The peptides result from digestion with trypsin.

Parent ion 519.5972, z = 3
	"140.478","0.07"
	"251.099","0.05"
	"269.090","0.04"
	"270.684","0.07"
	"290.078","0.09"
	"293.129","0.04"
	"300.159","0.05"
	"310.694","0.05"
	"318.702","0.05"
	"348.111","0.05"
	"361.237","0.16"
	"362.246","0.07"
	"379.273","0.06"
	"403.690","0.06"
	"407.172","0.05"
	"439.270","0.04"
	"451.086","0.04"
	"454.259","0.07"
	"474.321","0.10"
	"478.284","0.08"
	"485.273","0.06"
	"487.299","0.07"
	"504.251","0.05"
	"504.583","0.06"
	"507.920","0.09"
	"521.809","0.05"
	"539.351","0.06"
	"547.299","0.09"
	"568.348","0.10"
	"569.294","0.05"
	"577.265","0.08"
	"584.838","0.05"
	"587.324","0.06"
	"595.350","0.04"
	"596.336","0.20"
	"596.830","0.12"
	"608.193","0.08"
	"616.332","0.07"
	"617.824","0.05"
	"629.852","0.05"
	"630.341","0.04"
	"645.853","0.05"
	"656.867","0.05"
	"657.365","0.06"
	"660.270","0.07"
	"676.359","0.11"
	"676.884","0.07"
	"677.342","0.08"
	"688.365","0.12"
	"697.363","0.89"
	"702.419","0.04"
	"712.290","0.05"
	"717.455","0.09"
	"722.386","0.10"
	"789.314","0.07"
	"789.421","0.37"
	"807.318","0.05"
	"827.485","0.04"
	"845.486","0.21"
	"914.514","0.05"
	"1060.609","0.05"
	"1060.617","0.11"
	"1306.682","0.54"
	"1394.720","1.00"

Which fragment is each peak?
y3 +TLK (361.237), y4 +L (474.321), y7 +EEL (845.486), y8(2+) +K (487.299), y9 +S (1060.617), y10(2+) +M (596.336), y11 +D (1306.682), y12(2+) +S (697.363), b2 +YS (251.099), b6 (712.290), y7-18 (827.485), y8-18(2+) (478.284), y9-18(2+) (521.809), y10-18(2+) (587.324), y12-18(2+) (688.365), b3-18 (348.111)

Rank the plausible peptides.
YSDMSKEELLTLK - 0.99

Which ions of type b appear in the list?
b2 and b6.

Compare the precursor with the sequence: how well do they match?
Error -6.8 ppm vs. calculated m/z 519.6007.

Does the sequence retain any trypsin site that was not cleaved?
1, namely after K6.